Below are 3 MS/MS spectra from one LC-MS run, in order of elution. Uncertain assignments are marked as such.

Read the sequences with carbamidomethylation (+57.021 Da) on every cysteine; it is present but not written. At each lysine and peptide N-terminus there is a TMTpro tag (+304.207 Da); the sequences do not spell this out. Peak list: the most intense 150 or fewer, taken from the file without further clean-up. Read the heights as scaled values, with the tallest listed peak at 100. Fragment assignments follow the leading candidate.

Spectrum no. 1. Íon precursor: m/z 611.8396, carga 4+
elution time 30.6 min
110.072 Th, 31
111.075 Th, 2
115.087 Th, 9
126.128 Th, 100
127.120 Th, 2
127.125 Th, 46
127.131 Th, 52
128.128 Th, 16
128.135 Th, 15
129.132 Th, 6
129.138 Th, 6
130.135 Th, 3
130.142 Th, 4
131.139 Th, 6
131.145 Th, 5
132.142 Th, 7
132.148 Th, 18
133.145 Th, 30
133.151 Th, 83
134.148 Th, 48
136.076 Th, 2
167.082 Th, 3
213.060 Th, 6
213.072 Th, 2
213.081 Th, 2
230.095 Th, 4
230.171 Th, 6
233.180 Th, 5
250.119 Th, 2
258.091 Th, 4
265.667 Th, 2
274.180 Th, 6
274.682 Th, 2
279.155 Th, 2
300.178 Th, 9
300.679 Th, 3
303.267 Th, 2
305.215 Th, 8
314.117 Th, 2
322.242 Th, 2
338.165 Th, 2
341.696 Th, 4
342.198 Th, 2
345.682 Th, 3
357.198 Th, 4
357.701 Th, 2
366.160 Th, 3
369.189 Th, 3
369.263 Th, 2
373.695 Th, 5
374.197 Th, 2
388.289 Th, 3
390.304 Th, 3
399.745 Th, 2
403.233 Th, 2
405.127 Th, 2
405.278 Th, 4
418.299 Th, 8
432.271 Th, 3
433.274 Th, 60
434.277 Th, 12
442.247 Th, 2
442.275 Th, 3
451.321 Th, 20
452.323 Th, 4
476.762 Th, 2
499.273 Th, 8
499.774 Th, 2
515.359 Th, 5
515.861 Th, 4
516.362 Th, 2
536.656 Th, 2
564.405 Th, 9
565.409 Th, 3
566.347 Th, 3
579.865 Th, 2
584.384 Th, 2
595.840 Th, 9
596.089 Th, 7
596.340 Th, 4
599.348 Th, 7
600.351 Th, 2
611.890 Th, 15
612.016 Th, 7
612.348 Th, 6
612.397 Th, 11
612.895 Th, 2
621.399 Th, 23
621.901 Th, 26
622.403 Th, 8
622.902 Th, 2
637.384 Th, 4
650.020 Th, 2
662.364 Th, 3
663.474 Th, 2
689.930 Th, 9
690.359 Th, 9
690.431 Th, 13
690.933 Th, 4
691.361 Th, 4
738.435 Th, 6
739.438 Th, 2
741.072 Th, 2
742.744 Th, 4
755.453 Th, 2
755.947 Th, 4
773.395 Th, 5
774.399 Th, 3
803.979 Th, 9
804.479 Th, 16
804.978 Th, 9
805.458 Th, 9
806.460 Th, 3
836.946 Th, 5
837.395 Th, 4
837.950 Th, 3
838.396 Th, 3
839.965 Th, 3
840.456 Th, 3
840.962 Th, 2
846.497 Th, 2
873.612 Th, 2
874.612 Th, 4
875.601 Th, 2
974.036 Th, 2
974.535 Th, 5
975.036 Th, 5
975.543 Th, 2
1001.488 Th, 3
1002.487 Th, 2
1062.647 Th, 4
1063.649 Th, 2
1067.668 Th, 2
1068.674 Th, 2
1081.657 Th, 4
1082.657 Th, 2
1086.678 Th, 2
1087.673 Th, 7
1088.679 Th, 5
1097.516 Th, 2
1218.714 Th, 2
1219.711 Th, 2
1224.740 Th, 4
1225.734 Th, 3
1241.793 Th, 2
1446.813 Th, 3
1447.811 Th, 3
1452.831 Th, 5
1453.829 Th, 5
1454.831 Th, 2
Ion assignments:
mz,ion
126.128,reporter ion
133.151,reporter ion
433.274,b_1
127.131,reporter ion
134.148,reporter ion
127.125,reporter ion
110.072,H immonium
133.145,reporter ion
621.901,y_8^2 13C
621.399,y_8^2
451.321,y_1
132.148,reporter ion
804.479,y_11^2 13C
128.128,reporter ion
128.135,reporter ion
690.431,y_9^2 13C
434.277,b_1 13C
689.930,y_9^2
690.359,b_3
564.405,y_2
803.979,y_11^2
804.978,y_11^2 13C2
305.215,tag ion
622.403,y_8^2 13C2
132.142,reporter ion
129.132,reporter ion
131.139,reporter ion
129.138,reporter ion
773.395,b_4-CH4SO
131.145,reporter ion
515.359,y_6^2
837.395,b_4
405.278,a_1
452.323,y_1 13C
130.142,reporter ion
691.361,b_3 13C
690.933,y_9^2 13C2
515.861,y_6^2 13C
874.612,y_5 13C
838.396,b_4 13C
130.135,reporter ion
565.409,y_2 13C
774.399,b_4-CH4SO 13C
662.364,a_3
1001.488,b_6-CH4SO
369.189,PDR internal
366.160,PMH internal
663.474,y_3
405.127,PCM[Oxidation] internal
873.612,y_5
755.453,y_10^2
622.902,y_8^2 13C3
111.075,H immonium 13C
127.120,reporter ion
1241.793,y_8
1002.487,b_6-CH4SO 13C
516.362,y_6^2 13C2
Top hit: QPCM[Oxidation]PMHPDRPLVIK at M+1 (confident, 99%)

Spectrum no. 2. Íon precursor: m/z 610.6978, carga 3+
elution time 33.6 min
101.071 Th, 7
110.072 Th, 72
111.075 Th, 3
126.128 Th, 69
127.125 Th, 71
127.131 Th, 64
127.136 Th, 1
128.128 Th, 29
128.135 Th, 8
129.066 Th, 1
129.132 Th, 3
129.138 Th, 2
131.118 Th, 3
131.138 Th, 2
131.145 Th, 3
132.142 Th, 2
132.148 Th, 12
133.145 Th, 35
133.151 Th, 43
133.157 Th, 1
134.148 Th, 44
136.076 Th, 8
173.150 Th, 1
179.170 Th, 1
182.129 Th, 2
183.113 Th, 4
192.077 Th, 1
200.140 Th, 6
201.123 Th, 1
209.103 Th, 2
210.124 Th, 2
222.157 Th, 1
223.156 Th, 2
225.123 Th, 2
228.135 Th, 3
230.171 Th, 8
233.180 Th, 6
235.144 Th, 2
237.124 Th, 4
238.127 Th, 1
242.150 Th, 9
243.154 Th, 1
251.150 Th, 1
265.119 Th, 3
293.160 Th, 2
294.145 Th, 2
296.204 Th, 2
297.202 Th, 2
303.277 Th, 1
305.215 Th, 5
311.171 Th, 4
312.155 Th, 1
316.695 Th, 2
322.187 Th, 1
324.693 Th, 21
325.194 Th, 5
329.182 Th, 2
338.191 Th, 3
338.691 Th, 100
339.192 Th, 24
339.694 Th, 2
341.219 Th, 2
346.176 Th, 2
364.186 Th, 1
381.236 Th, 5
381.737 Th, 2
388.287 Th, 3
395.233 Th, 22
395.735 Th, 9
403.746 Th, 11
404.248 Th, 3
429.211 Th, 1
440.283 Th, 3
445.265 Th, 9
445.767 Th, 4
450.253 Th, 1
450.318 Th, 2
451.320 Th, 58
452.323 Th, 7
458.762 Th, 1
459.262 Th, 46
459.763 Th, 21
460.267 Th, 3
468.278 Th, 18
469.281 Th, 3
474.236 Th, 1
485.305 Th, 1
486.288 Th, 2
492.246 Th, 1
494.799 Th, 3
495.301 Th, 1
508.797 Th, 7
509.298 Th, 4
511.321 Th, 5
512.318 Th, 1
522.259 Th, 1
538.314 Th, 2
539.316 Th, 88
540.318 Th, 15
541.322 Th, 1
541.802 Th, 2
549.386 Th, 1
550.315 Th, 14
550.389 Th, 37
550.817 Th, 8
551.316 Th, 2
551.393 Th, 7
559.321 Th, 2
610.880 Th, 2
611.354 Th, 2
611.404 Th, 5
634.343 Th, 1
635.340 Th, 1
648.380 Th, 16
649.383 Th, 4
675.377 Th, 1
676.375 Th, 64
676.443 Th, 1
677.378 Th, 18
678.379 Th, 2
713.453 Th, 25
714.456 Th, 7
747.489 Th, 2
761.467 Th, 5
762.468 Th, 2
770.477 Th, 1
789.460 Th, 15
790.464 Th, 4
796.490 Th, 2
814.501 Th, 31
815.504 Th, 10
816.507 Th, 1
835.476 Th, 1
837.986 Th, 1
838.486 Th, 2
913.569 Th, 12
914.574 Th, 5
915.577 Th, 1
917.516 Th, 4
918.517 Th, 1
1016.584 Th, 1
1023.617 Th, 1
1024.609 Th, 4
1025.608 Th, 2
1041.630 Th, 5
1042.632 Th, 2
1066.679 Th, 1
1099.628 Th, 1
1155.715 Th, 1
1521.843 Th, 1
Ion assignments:
mz,ion
338.691,b_3^2
539.316,b_2
110.072,H immonium
127.125,reporter ion
126.128,reporter ion
127.131,reporter ion
676.375,b_3
451.320,y_1
459.262,b_5^2
134.148,reporter ion
133.151,reporter ion
550.389,y_2
133.145,reporter ion
814.501,y_4
128.128,reporter ion
713.453,y_3
339.192,b_3^2 13C
395.233,b_4^2
459.763,b_5^2 13C
468.278,b_1
677.378,b_3 13C
648.380,a_3
540.318,b_2 13C
789.460,b_4
550.315,b_7-H2O^2
132.148,reporter ion
913.569,y_5
815.504,y_4 13C
242.150,IQ internal
395.735,b_4^2 13C
128.135,reporter ion
550.817,b_7-H2O^2 13C
136.076,Y immonium
452.323,y_1 13C
714.456,y_3 13C
508.797,b_6^2
551.393,y_2 13C
101.071,Q immonium
200.140,QV-CO internal
305.215,tag ion
914.574,y_5 13C
511.321,a_2
1041.630,y_6
761.467,a_4
237.124,TY-CO internal
917.516,b_5
183.113,VT-H2O internal
311.171,QVT-H2O internal
649.383,a_3 13C
1024.609,y_6-NH3
790.464,b_4 13C
509.298,b_6^2 13C
440.283,a_1
131.145,reporter ion
265.119,TY internal
129.132,reporter ion
228.135,QV internal
469.281,b_1 13C
460.267,b_5^2 13C2
111.075,H immonium 13C
1042.632,y_6 13C
339.694,b_3^2 13C2
132.142,reporter ion
559.321,b_7^2
129.138,reporter ion
223.156,HI-CO internal
131.138,reporter ion
209.103,AH internal
329.182,QVT internal
341.219,IQV internal
1025.608,y_6-NH3 13C
551.316,b_7-H2O^2 13C2
678.379,b_3 13C2
346.176,VTY-H2O internal
796.490,y_4-H2O
762.468,a_4 13C
133.157,reporter ion
1023.617,y_6-H2O
201.123,VT internal
251.150,HI internal
918.517,b_5 13C
512.318,y_6-H2O^2
915.577,y_5 13C2
364.186,VTY internal
127.136,reporter ion
492.246,QVTY internal
541.322,b_2 13C2
1099.628,b_7-H2O
450.253,b_5-H2O^2
1016.584,b_6
243.154,IQ internal 13C
238.127,TY-CO internal 13C
816.507,y_4 13C2
322.187,AHI internal
Top hit: YAHIQVTYVK (confident, 99%)

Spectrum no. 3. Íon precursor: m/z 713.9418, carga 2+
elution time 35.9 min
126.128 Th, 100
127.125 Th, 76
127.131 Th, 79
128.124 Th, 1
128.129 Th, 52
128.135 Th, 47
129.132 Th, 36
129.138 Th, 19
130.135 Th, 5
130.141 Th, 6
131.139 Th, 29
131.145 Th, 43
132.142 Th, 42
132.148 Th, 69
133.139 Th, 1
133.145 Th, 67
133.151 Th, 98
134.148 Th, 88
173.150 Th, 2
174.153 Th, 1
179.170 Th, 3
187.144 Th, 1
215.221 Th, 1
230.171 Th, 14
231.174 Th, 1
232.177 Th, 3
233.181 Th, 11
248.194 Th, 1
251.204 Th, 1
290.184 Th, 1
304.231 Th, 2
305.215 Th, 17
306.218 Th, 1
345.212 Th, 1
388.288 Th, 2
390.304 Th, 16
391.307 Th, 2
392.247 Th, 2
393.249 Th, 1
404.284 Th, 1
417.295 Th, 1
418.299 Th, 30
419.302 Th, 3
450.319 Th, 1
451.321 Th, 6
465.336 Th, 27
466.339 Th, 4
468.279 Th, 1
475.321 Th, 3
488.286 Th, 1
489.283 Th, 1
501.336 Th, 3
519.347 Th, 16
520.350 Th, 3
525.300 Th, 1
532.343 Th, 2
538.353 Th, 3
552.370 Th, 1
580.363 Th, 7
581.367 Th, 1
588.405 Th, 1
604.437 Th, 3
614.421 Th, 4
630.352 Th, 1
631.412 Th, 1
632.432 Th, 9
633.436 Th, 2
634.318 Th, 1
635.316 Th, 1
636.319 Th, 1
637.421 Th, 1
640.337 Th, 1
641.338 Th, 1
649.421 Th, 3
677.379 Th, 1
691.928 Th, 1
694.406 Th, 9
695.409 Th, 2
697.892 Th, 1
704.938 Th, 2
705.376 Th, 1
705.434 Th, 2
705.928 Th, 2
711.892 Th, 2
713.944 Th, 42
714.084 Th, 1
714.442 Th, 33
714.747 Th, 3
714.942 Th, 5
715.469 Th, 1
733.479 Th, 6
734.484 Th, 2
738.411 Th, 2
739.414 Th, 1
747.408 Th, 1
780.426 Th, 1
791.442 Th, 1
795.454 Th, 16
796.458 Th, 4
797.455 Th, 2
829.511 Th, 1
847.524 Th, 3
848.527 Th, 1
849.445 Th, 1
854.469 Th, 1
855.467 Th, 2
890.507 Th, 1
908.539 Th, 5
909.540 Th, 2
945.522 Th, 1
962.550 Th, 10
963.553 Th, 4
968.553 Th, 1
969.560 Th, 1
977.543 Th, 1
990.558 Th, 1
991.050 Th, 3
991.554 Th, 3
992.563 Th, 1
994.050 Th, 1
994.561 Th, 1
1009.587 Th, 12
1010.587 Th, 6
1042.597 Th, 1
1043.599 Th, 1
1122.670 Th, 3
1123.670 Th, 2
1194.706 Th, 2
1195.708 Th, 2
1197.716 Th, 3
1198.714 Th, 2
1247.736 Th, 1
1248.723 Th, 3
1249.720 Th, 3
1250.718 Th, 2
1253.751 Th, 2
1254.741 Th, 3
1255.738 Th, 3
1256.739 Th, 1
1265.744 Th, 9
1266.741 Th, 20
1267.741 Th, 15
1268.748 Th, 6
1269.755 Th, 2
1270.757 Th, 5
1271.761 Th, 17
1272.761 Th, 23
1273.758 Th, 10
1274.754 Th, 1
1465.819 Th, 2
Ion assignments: no ion series assigned
Top hit: none found

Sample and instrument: Species: Homo sapiens. Thermal proteome profiling of 20 childhood B cell precursor acute lymphoblastic leukemia cell lines was used to detect functional proteoform groups from peptide melting curves and to link proteoform thermal stability to drug sensitivity. Each TMTpro 16-plex set combines eight heating temperatures (41–63 °C) of two cell lines and was deeply fractionated by HiRIEF before LC-MS/MS. Sample details: material: cells; health: childhood B cell precursor acute lymphoblastic leukemia; extract: soluble protein after heat treatment; fraction: 56. Protein cleavage by trypsin. Mass spectrometer Q Exactive HF, fragmentation HCD.